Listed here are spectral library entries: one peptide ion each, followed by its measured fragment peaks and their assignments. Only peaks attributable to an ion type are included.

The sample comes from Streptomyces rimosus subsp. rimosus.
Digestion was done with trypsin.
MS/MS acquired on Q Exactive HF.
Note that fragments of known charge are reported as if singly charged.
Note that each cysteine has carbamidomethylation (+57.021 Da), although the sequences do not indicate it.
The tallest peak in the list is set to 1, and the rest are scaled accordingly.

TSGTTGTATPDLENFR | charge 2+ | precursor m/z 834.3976
    (1321.646, 0.316) <y12+>
    (1303.645, 0.029) <y12-H2O+>
    (1220.593, 0.505) <y11+>
    (1202.591, 0.137) <y11-H2O+>
    (1163.579, 0.229) <y10+>
    (1062.527, 0.478) <y9+>
    (1044.515, 0.033) <y9-H2O+>
    (991.489, 0.488) <y8+>
    (973.480, 0.025) <y8-H2O+>
    (890.438, 1.000) <y7+>
    (793.385, 0.059) <y6+>
    (760.354, 0.027) <b9-H2O+>
    (678.359, 0.341) <y5+>
    (659.304, 0.054) <b8-H2O+>
    (565.274, 0.035) <y4+>
    (487.217, 0.064) <b6-H2O+>
    (436.231, 0.104) <y3+>
    (430.196, 0.072) <b5-H2O+>
    (385.176, 0.035) <int(ATPD)>
    (347.156, 0.055) <b4+>
    (329.147, 0.099) <b4-H2O+>
    (322.188, 0.028) <y2+>
    (260.126, 0.022) <int(GTT)>
    (246.109, 0.065) <b3+>
    (242.115, 0.077) <int(GTT-H2O)>
    (230.115, 0.019) <int(GTA)>
    (228.099, 0.133) <b3-H2O+>
    (212.102, 0.020) <int(GTA-H2O)>
    (203.103, 0.026) <int(TT)>
    (189.088, 0.122) <b2+>
    (185.092, 0.054) <int(TT-H2O)>
    (175.120, 0.149) <y1+>
    (173.092, 0.022) <int(TA)>
    (171.076, 0.045) <b2-H2O+>
    (161.092, 0.042) <a2+>
    (159.077, 0.058) <int(GT)>
    (155.081, 0.018) <int(TA-H2O)>
    (141.066, 0.025) <int(GT-H2O)>
    (120.081, 0.029) <F immonium>
Match probability: 99%

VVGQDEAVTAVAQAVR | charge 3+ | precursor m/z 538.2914
    (914.550, 0.085) <y9+>
    (881.442, 0.261) <b9-H2O+>
    (815.477, 0.596) <y8+>
    (714.428, 0.405) <y7+>
    (699.333, 0.198) <b7+>
    (682.311, 0.047) <b7-NH3+>
    (643.391, 0.636) <y6+>
    (628.301, 0.048) <b6+>
    (544.321, 1.000) <y5+>
    (473.286, 0.430) <y4+>
    (415.185, 0.068) <int(DEAV)>
    (400.182, 0.053) <int(VGQD)>
    (345.226, 0.171) <y3+>
    (316.116, 0.094) <int(DEA)>
    (274.188, 0.092) <y2+>
    (242.150, 0.045) <int(AVA)>
    (199.145, 0.338) <b2+>
    (175.119, 0.601) <y1+>
    (171.150, 0.634) <a2+>
    (158.092, 0.121) <y1-NH3+>
    (112.087, 0.055) <R-NH3 immonium>
Match probability: 99%

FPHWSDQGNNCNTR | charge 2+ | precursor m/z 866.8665
    (1585.661, 0.223) <y13+>
    (1488.607, 1.000) <y12+>
    (1470.594, 0.244) <y12-H2O+>
    (1351.549, 0.776) <y11+>
    (1165.471, 0.782) <y10+>
    (1078.439, 0.110) <y9+>
    (963.406, 0.300) <y8+>
    (835.352, 0.094) <y7+>
    (664.293, 0.053) <y5+>
    (526.206, 0.086) <int(HWSD)>
    (382.188, 0.224) <b3+>
    (364.177, 0.164) <b3-H2O+>
    (324.147, 0.291) <int(HW)>
    (296.152, 0.233) <int(HW-CO)>
    (235.119, 0.207) <int(PH)>
    (217.134, 0.092) <a2+>
    (175.118, 0.214) <y1+>
    (159.091, 0.037) <W immonium>
    (120.081, 0.044) <F immonium>
Match probability: 99%